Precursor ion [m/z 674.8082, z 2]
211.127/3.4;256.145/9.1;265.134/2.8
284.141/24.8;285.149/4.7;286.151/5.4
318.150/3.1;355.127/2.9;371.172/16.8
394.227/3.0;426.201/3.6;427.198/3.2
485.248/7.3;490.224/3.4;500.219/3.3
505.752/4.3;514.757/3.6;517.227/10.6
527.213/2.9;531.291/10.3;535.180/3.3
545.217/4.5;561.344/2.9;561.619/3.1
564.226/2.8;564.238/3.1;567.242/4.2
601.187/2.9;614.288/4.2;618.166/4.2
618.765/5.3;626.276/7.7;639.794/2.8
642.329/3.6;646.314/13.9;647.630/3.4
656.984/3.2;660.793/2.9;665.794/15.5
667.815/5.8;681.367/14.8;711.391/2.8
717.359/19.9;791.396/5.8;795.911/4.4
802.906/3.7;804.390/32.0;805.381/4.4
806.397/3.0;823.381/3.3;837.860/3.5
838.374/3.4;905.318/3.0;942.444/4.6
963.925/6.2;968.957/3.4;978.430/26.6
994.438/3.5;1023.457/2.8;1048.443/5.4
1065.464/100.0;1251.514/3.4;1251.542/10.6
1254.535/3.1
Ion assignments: 531.291 y4, 646.314 y5 +D, 717.359 y6 +A, 804.390 y7 +S, 978.430 y8 +C[Propionamide], 1065.464 y9 +S, 1251.542 y10 +W, 626.276 y10(2+), 284.141 b2 +PW, 371.172 b3 +S, 545.217 b4 +C[Propionamide], 286.151 y2-NH3, 1048.443 y9-NH3, 527.213 b4-H2O, 256.145 a2, 517.227 a4, 665.794 prec-H2O(2+)
Best hit: PWSC[Propionamide]SADEVQR
Confidence: almost certain
Molecular formula: C56H85N17O20S
Theoretical neutral mass: 1347.5877 Da
Precursor mass error: +10.4 ppm
Bonds covered: 7 of 10
Taxon: Homo sapiens
Precursor neutral mass: 1347.602 Da

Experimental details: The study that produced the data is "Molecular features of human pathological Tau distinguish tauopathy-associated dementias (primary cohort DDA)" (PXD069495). Taxon: Homo sapiens. The sample: material: cerebral cortex; clinical group: chronic traumatic encephalopathy; extract: sarkosyl-insoluble fraction. Enzymatic digestion was performed using trypsin. The instrument was timsTOF Pro.